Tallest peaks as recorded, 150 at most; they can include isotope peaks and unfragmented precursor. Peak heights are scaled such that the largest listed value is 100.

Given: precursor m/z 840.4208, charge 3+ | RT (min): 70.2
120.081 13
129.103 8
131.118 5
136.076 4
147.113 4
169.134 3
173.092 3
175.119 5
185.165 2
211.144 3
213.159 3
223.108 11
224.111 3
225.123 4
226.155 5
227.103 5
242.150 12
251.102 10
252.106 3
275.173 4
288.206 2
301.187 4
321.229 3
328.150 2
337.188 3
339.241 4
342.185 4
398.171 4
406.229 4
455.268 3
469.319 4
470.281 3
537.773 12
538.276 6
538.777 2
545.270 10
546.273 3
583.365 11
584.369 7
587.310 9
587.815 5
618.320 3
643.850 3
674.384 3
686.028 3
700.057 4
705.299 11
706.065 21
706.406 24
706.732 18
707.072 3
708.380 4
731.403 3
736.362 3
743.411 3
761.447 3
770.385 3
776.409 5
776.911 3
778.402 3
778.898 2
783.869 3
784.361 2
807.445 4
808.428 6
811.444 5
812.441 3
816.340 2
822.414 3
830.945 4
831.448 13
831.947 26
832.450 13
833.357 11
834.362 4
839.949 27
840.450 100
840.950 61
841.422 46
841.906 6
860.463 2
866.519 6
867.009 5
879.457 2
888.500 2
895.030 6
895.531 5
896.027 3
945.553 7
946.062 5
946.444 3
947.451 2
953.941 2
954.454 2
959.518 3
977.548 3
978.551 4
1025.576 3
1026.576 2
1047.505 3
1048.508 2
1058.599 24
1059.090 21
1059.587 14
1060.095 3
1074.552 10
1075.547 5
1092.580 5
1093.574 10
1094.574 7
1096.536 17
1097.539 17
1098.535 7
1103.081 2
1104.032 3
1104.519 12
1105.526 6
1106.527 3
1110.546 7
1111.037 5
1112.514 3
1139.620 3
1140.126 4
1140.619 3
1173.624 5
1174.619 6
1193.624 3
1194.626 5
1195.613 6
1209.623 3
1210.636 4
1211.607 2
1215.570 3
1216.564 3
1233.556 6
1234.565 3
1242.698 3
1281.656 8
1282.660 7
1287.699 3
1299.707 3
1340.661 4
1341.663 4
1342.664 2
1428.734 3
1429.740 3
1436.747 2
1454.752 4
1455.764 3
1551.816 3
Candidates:
  MHHVLLEVDVLEGTLQC(cam)PESGR [secure]
PTMs: carbamidomethylation on C17 | Molecular formula: C107H175N31O35S2 | Error: +3.9 ppm | Intensity explained: 17% | Source protein: Multifunctional methyltransferase subunit TRM112-like protein (Trmt112, Q9DCG9) | Position in protein: 84-105 | Order not shown by the fragments: M1-L5, E7-V8, P18-G21
Interpreted peaks:
175.12  y1
537.77  b9^2+
538.28  b9^2+ isotope
538.78  b9^2+ 2nd isotope
545.27  y5
546.27  y5 isotope
587.31  b10^2+
587.82  b10^2+ isotope
618.32  b5
643.85  b11^2+
705.30  y6
708.38  b12^2+
731.40  b6
778.40  b14-H2O^2+
778.90  b14-H2O^2+ isotope
816.34  y7-NH3
833.36  y7
834.36  y7 isotope
946.44  y8
947.45  y8 isotope
959.52  b8
1047.51  y9
1048.51  y9 isotope
1074.55  b9
1075.55  b9 isotope
1104.52  y10
1105.53  y10 isotope
1106.53  y10 2nd isotope
1173.62  b10
1174.62  b10 isotope
1233.56  y11
1234.57  y11 isotope
1454.75  b13-H2O
1455.76  b13-H2O isotope

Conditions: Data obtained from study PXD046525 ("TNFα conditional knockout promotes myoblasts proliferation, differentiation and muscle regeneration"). Source species: Mus musculus. Conditions of this sample: material: primary myoblasts; genotype: floxed control (Tnf flox); time: 2 days differentiation; extract: nuclear protein fraction. Protease for the digest: trypsin. Instrument = Orbitrap Exploris 480; fragmentation = HCD.